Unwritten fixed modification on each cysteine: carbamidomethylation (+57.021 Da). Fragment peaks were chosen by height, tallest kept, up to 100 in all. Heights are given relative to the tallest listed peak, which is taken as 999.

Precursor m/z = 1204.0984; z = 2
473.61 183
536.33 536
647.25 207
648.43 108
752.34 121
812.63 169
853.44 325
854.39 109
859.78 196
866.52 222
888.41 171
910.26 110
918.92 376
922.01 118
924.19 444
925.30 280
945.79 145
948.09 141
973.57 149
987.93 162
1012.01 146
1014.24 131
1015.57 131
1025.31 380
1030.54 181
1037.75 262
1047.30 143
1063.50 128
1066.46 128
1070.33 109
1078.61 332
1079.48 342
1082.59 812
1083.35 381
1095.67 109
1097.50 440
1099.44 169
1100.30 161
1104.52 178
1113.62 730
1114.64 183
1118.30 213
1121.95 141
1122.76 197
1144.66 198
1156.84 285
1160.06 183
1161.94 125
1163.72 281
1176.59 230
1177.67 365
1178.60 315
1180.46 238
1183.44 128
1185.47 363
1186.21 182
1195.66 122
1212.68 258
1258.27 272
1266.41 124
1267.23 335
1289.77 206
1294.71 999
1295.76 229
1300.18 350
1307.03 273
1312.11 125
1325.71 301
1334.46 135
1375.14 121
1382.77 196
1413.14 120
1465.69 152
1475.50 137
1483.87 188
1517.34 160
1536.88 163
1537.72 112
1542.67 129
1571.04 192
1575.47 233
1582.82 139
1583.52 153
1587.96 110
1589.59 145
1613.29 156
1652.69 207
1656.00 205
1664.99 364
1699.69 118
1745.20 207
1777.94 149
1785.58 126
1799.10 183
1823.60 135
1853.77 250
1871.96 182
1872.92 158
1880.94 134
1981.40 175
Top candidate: GDELISQAEAVVLGTATSEPEYK
How sure: 0.99
Molecular formula: C104H167N25O40
Monoisotopic mass: 2406.1802 Da
Intensity explained: 29%
Bond coverage: 10 of 22
Protein's organism: Ceratopteris richardii
Neutral mass: 2406.182 Da
Peptide ends: one end was not made by the enzyme
Marked peaks: 536.33: y4, 752.34: y6, 853.44: y7, 854.39: y7 13C, 1082.59: y10, 1095.67: b11-H2O, 1113.62: b11, 1114.64: b11 13C, 1118.30: y21++, 1212.68: b12, 1294.71: y12, 1295.76: y12 13C, 1325.71: b13, 1382.77: b14, 1483.87: b15, 1536.88: b16-H2O, 1537.72: b16-H2O 13C, 1656.00: b17, 1664.99: y16, 1871.96: b19, 1872.92: b19 13C

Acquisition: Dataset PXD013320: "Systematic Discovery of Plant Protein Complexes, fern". This one is from Ceratopteris richardii. Sample details: run type: fraction series; material: frond extract; extract: native extract, size exclusion chromatography. Digested with trypsin. The instrument was Orbitrap Fusion. Low-resolution MS/MS; allow 0.5 m/z on fragment masses.